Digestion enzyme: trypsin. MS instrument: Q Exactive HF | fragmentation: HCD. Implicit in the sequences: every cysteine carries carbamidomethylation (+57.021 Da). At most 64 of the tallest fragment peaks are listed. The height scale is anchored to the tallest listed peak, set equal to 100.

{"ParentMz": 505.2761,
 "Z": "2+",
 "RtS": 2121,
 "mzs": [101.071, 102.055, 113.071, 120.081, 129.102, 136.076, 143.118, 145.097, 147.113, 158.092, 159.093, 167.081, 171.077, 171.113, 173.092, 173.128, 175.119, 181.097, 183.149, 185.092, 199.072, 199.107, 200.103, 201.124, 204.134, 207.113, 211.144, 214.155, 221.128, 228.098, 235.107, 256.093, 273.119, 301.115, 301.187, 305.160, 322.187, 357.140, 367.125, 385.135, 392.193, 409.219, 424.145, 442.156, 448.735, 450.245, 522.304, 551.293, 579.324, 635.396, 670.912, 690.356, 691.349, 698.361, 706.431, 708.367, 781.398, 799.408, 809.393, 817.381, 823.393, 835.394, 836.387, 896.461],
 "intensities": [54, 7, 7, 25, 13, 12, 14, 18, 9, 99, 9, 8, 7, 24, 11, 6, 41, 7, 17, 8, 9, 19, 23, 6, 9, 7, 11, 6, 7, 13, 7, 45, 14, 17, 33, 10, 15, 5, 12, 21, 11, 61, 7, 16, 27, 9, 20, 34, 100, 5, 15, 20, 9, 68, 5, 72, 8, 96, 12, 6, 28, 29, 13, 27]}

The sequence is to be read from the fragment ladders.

Given a precursor m/z of 505.2761 and a charge of 2+, the neutral mass equals 1008.538 Da.

For the y series, read from the C-terminus and start from water plus a proton (19.018):
y1 175.119: +156.101 = R
y2 322.187: +147.068 = F
y3 450.245: +128.058 = Q
y4 551.293: +101.048 = T
y5 698.361: +147.068 = F
y6 799.408: +101.047 = T
y7 896.461: +97.053 = P
Whole peptide (MH+) minus the last y ion: 113.08 = L/I

So the match is LPTFTQFR, and its mass works out to 1008.539 Da. Note that the steps do not separate L from I.

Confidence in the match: confident
Peaks accounted for: y1-17 (158.092), y6 (799.408), y5 (698.361), immonium Q (101.071), y1 (175.119), y4 (551.293), y7 (896.461), y7^2 (448.735), immonium F (120.081), a2 (183.149), y2 (322.187), b2 (211.144), y2-17 (305.160), y3 (450.245), y6-18 (781.398)